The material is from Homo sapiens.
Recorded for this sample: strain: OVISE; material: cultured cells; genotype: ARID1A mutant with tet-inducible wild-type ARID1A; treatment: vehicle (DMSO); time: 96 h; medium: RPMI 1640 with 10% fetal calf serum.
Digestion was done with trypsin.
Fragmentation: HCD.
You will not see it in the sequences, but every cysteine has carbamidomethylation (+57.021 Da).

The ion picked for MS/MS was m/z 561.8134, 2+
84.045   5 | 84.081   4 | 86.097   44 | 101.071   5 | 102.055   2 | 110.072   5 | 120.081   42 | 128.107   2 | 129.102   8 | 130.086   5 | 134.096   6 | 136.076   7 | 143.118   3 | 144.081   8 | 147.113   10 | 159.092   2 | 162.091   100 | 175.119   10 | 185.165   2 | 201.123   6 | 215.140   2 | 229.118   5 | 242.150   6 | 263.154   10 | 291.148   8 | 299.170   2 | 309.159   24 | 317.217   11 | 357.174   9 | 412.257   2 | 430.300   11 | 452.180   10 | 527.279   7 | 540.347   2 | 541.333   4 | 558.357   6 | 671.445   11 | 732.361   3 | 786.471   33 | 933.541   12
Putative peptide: [+42.0106]-FFDIQLGIK - confident, 99%
Calculated monoisotopic mass: 1121.6121 Da
Intensity explained: 83%
Bond coverage: 7 of 8
From protein: Mammalian ependymin-related protein 1 (EPDR1, Q9UM22)
Order taken from the database: G7-I8
Peak labels:
  147.113 y1
  317.217 y3
  430.300 y4
  558.357 y5
  671.445 y6
  786.471 y7
  933.541 y8
  452.180 b3
  129.102 y1-H2O
  130.086 y1-NH3
  541.333 y5-NH3
  162.091 a1
  309.159 a2
  201.123 int. DI-CO
  229.118 int. DI
  242.150 int. IQ
  299.170 int. QLG
  357.174 int. DIQ
  412.257 int. IQLG
  84.045 immonium Q-NH3
  84.081 immonium K-NH3
  86.097 immonium L/I
  101.071 immonium Q
  120.081 immonium F